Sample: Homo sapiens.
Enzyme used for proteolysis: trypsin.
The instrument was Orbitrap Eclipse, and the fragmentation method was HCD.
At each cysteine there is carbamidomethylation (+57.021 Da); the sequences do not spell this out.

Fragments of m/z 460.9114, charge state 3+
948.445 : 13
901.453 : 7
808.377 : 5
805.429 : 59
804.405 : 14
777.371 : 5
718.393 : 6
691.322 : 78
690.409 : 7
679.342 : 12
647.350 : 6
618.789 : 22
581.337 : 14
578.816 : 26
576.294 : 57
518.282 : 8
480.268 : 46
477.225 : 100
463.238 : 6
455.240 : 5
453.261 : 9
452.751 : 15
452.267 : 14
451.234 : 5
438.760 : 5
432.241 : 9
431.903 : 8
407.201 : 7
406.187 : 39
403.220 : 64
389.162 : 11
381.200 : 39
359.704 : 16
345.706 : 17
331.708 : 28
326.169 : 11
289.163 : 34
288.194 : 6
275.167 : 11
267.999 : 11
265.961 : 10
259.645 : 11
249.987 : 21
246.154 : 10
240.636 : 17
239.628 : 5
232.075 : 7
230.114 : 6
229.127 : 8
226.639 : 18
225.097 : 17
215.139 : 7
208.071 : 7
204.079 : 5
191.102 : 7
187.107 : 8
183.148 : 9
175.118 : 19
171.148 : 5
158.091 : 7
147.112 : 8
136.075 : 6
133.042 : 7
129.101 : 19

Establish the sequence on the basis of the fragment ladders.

The precursor has m/z 460.9114 and charge 3+, which gives a neutral mass of 1379.712 Da.

y series read C-terminus first; origin at water plus a proton (19.018):
y1 175.118: +156.100 = R
y2 246.154: +71.036 = A
y3 406.187: +160.033 = C(+57.02)
y4 477.225: +71.038 = A
y5 576.294: +99.069 = V
y6 691.322: +115.028 = D
y7 804.405: +113.083 = L/I
y8 901.453: +97.048 = P
Gap from the last y ion to MH+: 479.27 = residues not identified by this step

Reading the b ions from the N-terminus, with a proton (1.007) as the start:
b2 225.097: +224.090 = a gap that may be H + S (this step gives no order)
b3 381.200: +156.103 = R
b4 480.268: +99.068 = V
b6 690.409: +210.141 = a gap that may be L/I + P (this step gives no order)
b7 805.429: +115.020 = D

That gives {224.090}RVPLDVACAR; these steps do not settle the rest. Mass does not tell L from I, so L stands for either.

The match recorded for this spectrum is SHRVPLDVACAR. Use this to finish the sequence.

- SH: calculated 224.091, observed 224.090
Calculated mass 1379.709 Da; observed 1379.712 Da.

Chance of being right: 0.99
Peak assignments: 175.118 = y1+ +R, 246.154 = y2+ +A, 406.187 = y3+ +C, 477.225 = y4+ +A, 576.294 = y5+ +V, 691.322 = y6+ +D, 804.405 = y7+ +L, 901.453 = y8+ +P, 451.234 = y8++, 578.816 = y10++ +RV, 647.350 = y11++ +H, 225.097 = b2+ +SH, 381.200 = b3+ +R, 191.102 = b3++, 480.268 = b4+ +V, 240.636 = b4++, 289.163 = b5++ +P, 690.409 = b6+ +L, 345.706 = b6++, 805.429 = b7+ +D, 403.220 = b7++, 452.751 = b8++ +V, 158.091 = y1-NH3+, 229.127 = y2-NH3+, 389.162 = y3-NH3+, 463.238 = b4-NH3+, 455.240 = parent-NH3+++, 204.079 = internal AC-CO, 232.075 = internal AC, 326.169 = internal PLD, 133.042 = immonium C(cam)